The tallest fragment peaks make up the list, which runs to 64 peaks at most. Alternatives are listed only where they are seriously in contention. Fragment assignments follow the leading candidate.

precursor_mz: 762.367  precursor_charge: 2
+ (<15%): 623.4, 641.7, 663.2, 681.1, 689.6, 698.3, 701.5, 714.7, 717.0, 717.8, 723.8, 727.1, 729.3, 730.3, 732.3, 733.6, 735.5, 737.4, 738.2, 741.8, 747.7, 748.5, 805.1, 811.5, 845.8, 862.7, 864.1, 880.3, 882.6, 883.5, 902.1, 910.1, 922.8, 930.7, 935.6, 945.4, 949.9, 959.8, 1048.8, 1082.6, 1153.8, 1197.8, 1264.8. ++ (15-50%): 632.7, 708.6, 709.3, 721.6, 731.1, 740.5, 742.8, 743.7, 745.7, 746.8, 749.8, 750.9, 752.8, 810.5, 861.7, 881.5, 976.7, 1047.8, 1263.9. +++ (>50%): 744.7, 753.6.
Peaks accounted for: [(689.6, "y6"), (861.7, "y8 +GD"), (976.7, "y9 +D"), (1047.8, "y10 +A"), (1263.9, "y12 +SE"), (632.7, "y12²⁺"), (959.8, "y9-NH3"), (753.6, "precursor-H2O²⁺"), (862.7, "y8 isotope"), (1048.8, "y10 isotope"), (1264.8, "y12 isotope")]
Assignment: FLSEADGDTAQLEK, 90%
Molecular formula: C65H102N16O26; Theoretical neutral mass: 1522.7151 Da; Share of listed intensity explained: 22%; Backbone bonds with an ion: 5 of 13; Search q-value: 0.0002

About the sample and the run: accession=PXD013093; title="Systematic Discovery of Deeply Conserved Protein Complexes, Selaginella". Sample species: Selaginella moellendorffii. Sample details: run type: fraction series; material: green tissue; extract: native protein extract, size exclusion chromatography; fraction: SEC fraction 12. Enzymatic digestion was performed using trypsin. The peptides were measured on Orbitrap Fusion Lumos. Fragment masses are of low resolution, good to about 0.5 m/z.